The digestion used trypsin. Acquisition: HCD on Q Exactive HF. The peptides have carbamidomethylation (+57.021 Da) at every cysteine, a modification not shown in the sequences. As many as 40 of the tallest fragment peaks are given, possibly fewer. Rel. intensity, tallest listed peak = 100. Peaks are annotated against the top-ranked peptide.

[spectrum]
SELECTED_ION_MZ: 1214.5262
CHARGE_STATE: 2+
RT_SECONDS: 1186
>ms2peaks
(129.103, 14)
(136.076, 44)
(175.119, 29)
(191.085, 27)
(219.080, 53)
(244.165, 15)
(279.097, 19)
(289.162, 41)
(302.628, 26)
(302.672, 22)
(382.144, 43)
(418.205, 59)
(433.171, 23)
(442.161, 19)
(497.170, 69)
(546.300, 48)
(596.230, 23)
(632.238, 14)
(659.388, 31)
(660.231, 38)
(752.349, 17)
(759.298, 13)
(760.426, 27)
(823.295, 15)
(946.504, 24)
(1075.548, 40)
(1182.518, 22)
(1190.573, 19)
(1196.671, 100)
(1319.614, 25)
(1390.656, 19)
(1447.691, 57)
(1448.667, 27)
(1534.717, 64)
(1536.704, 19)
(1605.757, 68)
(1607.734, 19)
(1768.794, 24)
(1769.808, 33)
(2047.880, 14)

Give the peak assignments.
y1+ +R at 175.119, y2+ +N at 289.162, y3+ +E at 418.205, y4+ +K at 546.300, y5+ +L at 659.388, y6+ +T at 760.426, y7+ +W at 946.504, y8+ +E at 1075.548, y9+ +D at 1190.573, y10+ +E at 1319.614, y11+ +A at 1390.656, y12+ +G at 1447.691, y13+ +S at 1534.717, y14+ +A at 1605.757, y15+ +Y at 1768.794, b2+ +M(ox)A at 219.080, b3+ +Y at 382.144, b4+ +D at 497.170, b5+ +Y at 660.231, b6+ +Y at 823.295, b4-CH4SO+ at 433.171, b6-CH4SO+ at 759.298, a2+ at 191.085, a5+ at 632.238, p-CH4SO++ at 1182.518, int. YD at 279.097, int. YDY at 442.161, Imm-Y at 136.076, y15+ isotope at 1769.808

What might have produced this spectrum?
* M(ox)AYDYYASGAEDEWTLKENR (99%)

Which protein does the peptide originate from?
(S)-2-hydroxy-acid oxidase (LOC100842068, I1GMI4), residues 21 to 40.

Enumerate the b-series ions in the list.
b2, b3, b4, b5 and b6.

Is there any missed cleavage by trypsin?
1 left uncut: after K17.